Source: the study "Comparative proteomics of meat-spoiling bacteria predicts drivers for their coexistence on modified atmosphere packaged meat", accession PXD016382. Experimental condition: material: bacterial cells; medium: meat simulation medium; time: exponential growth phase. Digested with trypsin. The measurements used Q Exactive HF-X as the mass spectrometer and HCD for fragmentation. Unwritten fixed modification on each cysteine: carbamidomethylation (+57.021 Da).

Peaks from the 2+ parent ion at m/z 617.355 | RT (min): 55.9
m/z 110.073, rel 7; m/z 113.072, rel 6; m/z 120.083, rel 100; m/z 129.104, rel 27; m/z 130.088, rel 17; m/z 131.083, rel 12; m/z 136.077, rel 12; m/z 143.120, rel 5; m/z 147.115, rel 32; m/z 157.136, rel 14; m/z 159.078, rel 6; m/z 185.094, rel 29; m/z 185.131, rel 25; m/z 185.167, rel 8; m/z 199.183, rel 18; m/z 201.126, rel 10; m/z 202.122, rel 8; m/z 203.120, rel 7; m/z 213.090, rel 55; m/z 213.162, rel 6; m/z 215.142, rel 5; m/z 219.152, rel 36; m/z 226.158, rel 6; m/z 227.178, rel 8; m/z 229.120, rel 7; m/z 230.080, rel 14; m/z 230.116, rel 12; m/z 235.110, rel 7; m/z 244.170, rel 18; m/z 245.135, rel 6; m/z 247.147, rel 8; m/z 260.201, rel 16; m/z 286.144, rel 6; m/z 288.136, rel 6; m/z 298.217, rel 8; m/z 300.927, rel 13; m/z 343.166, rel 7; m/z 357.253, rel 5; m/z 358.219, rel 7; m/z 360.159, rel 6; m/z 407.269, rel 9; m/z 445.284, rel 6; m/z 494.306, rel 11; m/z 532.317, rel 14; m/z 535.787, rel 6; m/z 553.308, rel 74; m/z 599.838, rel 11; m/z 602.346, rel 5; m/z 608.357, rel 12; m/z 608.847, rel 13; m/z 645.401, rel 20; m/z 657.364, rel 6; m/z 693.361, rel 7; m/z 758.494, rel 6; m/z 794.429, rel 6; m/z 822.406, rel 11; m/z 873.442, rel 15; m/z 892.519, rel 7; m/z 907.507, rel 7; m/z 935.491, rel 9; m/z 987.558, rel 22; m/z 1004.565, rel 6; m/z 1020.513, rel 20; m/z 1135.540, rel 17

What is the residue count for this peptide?
A total of 11 residues.

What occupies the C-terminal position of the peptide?
It is lysine (K).

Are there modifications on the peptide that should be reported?
No modifications to list.

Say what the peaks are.
y1+	147.115
y2+	260.201
y4+	445.284
y5+	532.317
y6+	645.401
y7+	758.494
y9+	987.558
b2+	247.147
y1-H2O+	129.104
y1-NH3+	130.088
a2+	219.152
precursor-NH3++	608.847
int. DNL	343.166
immonium F	120.083

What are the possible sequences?
VFDNLLSNALK (confidence 99%)